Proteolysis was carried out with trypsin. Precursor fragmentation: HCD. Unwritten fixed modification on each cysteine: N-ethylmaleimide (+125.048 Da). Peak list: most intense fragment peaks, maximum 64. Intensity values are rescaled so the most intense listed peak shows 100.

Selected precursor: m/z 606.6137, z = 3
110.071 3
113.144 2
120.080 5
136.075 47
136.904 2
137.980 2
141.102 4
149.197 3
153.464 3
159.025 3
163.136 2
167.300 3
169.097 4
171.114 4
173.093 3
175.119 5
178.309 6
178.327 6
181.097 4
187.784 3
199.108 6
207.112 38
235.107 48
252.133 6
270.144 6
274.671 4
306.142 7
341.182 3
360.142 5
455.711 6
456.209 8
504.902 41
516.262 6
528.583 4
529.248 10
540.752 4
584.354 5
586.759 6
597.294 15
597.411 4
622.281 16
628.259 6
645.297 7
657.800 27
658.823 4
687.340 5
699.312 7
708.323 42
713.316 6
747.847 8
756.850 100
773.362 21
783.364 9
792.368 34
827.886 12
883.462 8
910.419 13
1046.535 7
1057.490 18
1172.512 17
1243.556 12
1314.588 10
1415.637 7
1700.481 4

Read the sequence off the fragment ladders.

The precursor's neutral mass is 1816.819 Da, given m/z 606.6137 and charge 3+.

y series, read from the C-terminus, starting from water plus a proton (19.018):
y1 175.119: +156.101 = R
y3 516.262: +341.143 = a gap consistent with C(+125.05) + L/I
y4 645.297: +129.035 = E
y5 773.362: +128.065 = Q
y6 910.419: +137.057 = H
y7 1057.490: +147.071 = F
y8 1172.512: +115.022 = D
y9 1243.556: +71.044 = A
y10 1314.588: +71.032 = A
y11 1415.637: +101.049 = T
How far from the last y ion to MH+? 402.19 = unidentified residues

b fragments, read from the N-terminus, starting with one proton (1.007):
b2 235.107: +234.100 = a gap consistent with A + Y, or F + S, or H + P
b3 306.142: +71.035 = A

The complement of y 1415.637 lies 97.05 from b 306.142: P

That gives [234.100 Da]APTAADFHQE[341.143 Da]R; these steps do not settle the rest.

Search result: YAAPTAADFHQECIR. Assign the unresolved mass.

YA accounts for the 234.100 gap (calc. 234.100).
C(+125.05)I accounts for the 341.143 gap (calc. 341.141).
The whole peptide comes to 1816.820 Da, against 1816.819 measured.

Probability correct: 99%
Annotation: H immonium 110.071 | F immonium 120.080 | Y immonium 136.075 | internal AP-CO 141.102 | internal AP 169.097 | internal PT-CO 171.114 | internal TA 173.093 | y1 175.119 | internal PT-H2O 181.097 | internal PT 199.108 | a2 207.112 | b2 235.107 | internal APT-H2O 252.133 | internal APT 270.144 | b3 306.142 | internal AAPT 341.182 | y6++ 455.711 | internal PTAAD 456.209 | y12+++ 504.902 | y3 516.262 | y13+++ 528.583 | y7++ 529.248 | y8++ 586.759 | y9++ 622.281 | y4 645.297 | y10++ 657.800 | y11-H2O++ 699.312 | y11++ 708.323 | y12-H2O++ 747.847 | y12++ 756.850 | y5 773.362 | y13-H2O++ 783.364 | y13++ 792.368 | y14++ 827.886 | y6 910.419 | y7 1057.490 | y8 1172.512 | y9 1243.556 | y10 1314.588 | y11 1415.637